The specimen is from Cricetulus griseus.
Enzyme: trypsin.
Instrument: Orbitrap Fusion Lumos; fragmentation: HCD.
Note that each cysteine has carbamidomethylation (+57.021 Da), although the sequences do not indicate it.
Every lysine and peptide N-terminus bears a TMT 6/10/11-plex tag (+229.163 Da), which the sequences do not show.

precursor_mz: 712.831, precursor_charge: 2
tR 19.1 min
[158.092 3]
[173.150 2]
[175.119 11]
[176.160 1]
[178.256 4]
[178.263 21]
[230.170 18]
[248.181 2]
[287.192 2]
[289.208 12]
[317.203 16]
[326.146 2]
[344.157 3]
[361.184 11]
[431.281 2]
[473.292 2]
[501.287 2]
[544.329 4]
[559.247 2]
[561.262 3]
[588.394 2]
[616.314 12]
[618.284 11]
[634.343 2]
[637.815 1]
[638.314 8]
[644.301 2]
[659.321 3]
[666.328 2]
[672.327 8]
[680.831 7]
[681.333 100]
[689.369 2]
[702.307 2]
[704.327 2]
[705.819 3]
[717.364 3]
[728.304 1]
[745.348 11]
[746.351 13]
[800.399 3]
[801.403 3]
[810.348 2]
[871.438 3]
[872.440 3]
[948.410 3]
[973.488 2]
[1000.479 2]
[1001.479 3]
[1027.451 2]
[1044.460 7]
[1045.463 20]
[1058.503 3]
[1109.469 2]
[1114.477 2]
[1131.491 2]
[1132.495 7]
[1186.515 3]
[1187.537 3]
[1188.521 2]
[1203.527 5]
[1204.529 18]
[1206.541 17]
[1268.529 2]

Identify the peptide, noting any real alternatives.
SPSDTM(+15.99)AEGER, probability 99%

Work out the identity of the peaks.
[(158.092, "y1-17"), (175.119, "y1"), (230.170, "cleaved tag"), (289.208, "a1"), (317.203, "b1"), (344.157, "y3-17"), (361.184, "y3"), (473.292, "a3"), (501.287, "b3"), (561.262, "y5"), (616.314, "b4"), (644.301, "y6-64"), (680.831, "precursor-64^2"), (689.369, "a5"), (717.364, "b5"), (745.348, "y7-64"), (800.399, "b6-64"), (801.403, "b6-64+i"), (871.438, "b7-64"), (1000.479, "b8-64"), (1044.460, "y10-64")]

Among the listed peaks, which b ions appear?
b1, b3, b4 and b5.